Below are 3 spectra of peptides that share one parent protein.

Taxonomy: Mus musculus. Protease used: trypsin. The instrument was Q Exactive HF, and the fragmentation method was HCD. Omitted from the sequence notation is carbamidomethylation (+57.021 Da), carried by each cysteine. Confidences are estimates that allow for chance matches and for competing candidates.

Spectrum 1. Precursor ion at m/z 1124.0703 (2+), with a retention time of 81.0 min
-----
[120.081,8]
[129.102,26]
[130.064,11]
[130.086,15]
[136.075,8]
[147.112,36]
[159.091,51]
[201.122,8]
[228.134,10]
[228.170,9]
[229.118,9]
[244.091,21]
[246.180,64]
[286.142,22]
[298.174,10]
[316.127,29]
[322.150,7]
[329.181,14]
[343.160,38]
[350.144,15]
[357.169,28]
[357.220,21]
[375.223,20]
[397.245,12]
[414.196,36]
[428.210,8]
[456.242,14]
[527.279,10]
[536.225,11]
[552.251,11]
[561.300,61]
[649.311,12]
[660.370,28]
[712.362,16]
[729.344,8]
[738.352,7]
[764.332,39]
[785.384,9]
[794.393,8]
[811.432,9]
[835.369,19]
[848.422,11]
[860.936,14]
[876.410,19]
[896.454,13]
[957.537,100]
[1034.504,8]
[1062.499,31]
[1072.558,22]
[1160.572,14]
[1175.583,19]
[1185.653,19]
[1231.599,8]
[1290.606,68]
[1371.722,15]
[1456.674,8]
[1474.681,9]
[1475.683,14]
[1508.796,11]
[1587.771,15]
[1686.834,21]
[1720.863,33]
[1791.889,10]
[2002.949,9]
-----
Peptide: IDGAVAPDHWLDPSIVWEVK [99%]
Matched peaks:
ion	m/z
y1-H2O	129.102
y1-NH3	130.086
y1	147.112
immonium W	159.091
a2	201.122
internal-GAV	228.134
y2-H2O	228.170
b2	229.118
internal-DGA	244.091
y2	246.180
b3	286.142
internal-PSI	298.174
internal-WE	316.127
internal-DGAV	343.160
internal-PDH	350.144
y3	375.223
internal-PSIV	397.245
b5	456.242
b6	527.279
internal-PDHW	536.225
internal-DHWL	552.251
y4	561.300
internal-PDHWL	649.311
y5	660.370
internal-PSIVWE	712.362
internal-PDHWLD	764.332
b15-H2O 2+	785.384
b15 2+	794.393
a9	848.422
y14 2+	860.936
b9	876.410
y15 2+	896.454
y8	957.537
a10	1034.504
b10	1062.499
y9	1072.558
b11	1175.583
y10	1185.653
b12	1290.606
y11	1371.722
b14-H2O	1456.674
b14	1474.681
b14 isotope	1475.683
y12	1508.796
b15	1587.771
b16	1686.834
y14	1720.863
y15	1791.889

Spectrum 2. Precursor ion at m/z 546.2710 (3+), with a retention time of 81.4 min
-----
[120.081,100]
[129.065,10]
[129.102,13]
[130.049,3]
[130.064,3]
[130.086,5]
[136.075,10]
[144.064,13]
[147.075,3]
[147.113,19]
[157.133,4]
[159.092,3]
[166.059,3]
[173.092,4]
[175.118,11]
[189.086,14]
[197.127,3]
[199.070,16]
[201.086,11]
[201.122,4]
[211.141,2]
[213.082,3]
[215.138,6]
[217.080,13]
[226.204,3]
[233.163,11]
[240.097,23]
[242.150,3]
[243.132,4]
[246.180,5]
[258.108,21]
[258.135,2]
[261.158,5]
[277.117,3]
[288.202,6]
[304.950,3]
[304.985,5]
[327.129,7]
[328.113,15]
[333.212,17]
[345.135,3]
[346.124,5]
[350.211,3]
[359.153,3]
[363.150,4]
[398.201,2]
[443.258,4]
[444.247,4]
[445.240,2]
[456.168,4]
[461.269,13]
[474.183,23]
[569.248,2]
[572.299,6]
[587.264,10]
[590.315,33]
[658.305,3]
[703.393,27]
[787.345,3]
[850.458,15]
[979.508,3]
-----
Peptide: DTEQIAEFLEQSVK [99%]
Matched peaks:
ion	m/z
immonium F	120.081
y1-H2O	129.102
y1-NH3	130.086
y1	147.113
internal-AE-CO	173.092
a2	189.086
b2-H2O	199.070
internal-AE	201.086
internal-LE-CO	215.138
b2	217.080
internal-FL-CO	233.163
internal-EQ-H2O	240.097
internal-QI	242.150
internal-LE	243.132
y2	246.180
internal-EQ	258.108
internal-FL	261.158
internal-EF	277.117
b3-H2O	328.113
y3	333.212
b3	346.124
internal-TEQ	359.153
y4-H2O	443.258
y4-NH3	444.247
b4-H2O	456.168
y4	461.269
b4	474.183
b5-H2O	569.248
y5-H2O	572.299
b5	587.264
y5	590.315
b6	658.305
y6	703.393
b7	787.345
y7	850.458
y8	979.508

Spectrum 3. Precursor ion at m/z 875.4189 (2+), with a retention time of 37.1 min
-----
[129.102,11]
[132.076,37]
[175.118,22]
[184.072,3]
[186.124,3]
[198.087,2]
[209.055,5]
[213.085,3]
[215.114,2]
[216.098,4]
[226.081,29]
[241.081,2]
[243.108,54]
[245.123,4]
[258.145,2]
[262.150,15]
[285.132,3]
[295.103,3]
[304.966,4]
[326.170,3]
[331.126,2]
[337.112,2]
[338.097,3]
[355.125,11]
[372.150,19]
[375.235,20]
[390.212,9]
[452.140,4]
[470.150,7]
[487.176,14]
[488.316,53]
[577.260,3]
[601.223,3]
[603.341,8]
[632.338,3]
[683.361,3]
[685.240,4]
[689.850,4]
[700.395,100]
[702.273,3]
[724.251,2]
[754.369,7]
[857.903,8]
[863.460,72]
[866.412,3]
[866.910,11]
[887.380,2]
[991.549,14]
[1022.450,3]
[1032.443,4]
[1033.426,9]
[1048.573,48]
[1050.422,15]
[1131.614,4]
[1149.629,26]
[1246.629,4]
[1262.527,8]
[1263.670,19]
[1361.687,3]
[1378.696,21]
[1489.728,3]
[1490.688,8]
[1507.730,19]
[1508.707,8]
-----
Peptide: NQEDNTGKYPDIISR [99%]
Matched peaks:
ion	m/z
y1	175.118
internal-GK	186.124
internal-NT-H2O	198.087
internal-PD	213.085
a2	215.114
internal-NT	216.098
b2-NH3	226.081
b2	243.108
y2-NH3	245.123
y2	262.150
internal-PDI	326.170
internal-DNT	331.126
b3-NH3	355.125
b3	372.150
y3	375.235
b4-NH3	470.150
b4	487.176
y4	488.316
b5	601.223
y5	603.341
y11 2+	632.338
y6-NH3	683.361
b6-NH3	685.240
y12 2+	689.850
y6	700.395
b6	702.273
y13 2+	754.369
y7	863.460
parent-H2O 2+	866.412
parent-NH3 2+	866.910
b8	887.380
y8	991.549
b9-H2O	1032.443
b9-NH3	1033.426
y9	1048.573
y10-H2O	1131.614
y10	1149.629
y11-NH3	1246.629
b11	1262.527
y11	1263.670
y12	1378.696
y13-H2O	1489.728
y13	1507.730

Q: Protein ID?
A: DNA ligase 1 (Lig1, P37913).

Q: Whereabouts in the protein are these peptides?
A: NQEDNTGKYPDIISR (588-602), DTEQIAEFLEQSVK (701-714), IDGAVAPDHWLDPSIVWEVK (824-843).

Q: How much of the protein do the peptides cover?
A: Sequence coverage: 49/916 residues, 5%.